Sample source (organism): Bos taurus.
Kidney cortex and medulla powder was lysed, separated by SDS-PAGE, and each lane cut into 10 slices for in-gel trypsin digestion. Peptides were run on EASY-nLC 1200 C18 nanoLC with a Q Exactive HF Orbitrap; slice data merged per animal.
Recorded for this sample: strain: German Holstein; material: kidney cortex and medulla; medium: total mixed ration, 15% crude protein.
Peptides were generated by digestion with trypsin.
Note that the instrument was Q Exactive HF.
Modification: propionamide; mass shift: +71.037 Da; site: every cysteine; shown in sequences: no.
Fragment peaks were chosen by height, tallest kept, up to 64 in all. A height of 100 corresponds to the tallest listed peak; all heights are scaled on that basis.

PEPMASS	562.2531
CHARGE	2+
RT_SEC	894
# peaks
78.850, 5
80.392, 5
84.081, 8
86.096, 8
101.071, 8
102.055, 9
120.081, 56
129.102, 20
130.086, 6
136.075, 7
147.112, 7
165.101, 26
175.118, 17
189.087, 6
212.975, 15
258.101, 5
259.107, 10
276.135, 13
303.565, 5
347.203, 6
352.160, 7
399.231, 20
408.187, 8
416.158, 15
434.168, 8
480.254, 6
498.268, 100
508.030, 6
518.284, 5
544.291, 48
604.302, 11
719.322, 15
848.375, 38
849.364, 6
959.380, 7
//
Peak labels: 175.118 y(1) +R; 347.203 y(3) +TA; 604.302 y(5) +QE; 719.322 y(6) +D; 848.375 y(7) +E; 276.135 b(2) +FQ; 259.107 b(2)-17; 101.071 Imm-Q; 102.055 Imm-E; 120.081 Imm-F
Candidate: FQEDQETAR - confident, 99%
Formula: C46H70N14O19; Share of listed intensity explained: 34%; Taxon: Bos taurus; Observed mass: 1122.492 Da; Order not fixed by the main ion series: F1-Q2, Q5-E6, T7-A8